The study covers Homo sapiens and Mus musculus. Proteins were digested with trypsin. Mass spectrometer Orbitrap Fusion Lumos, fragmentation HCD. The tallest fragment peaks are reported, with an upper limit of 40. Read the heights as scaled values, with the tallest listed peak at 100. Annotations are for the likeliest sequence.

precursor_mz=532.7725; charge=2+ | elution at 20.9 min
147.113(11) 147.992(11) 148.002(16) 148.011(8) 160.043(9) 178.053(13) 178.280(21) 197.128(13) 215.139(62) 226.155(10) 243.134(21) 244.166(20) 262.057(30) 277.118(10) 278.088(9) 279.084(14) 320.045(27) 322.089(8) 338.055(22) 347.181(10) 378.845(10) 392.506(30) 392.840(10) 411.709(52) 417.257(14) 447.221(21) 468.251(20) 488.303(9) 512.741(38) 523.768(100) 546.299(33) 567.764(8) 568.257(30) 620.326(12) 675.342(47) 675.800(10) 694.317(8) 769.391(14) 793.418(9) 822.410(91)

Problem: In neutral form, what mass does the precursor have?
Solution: Applying (m/z − 1.00728) × 2 yields 1063.530 Da.

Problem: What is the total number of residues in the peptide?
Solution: The peptide has 8 residues.

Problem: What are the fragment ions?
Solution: 147.113: y1; 417.257: y3; 546.299: y4; 675.342: y5; 822.410: y6; 411.709: y6^2+; 468.251: y7^2+; 243.134: b2; 215.139: a2; 523.768: parent-H2O^2+; 277.118: int FE

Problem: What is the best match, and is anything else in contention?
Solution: ELFEENRK
Est. probability: 99%
Lower-ranked matches: none close

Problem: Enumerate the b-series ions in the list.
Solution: b2.

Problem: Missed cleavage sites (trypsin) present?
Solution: Yes, 1: after R7.

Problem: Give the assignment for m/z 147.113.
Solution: The peak at m/z 147.113 belongs to y1, i.e. the last residue (K), charge 1+.

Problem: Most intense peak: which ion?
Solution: Ion: parent-H2O^2+. m/z: 523.768. Corresponds to the whole peptide after loss of water.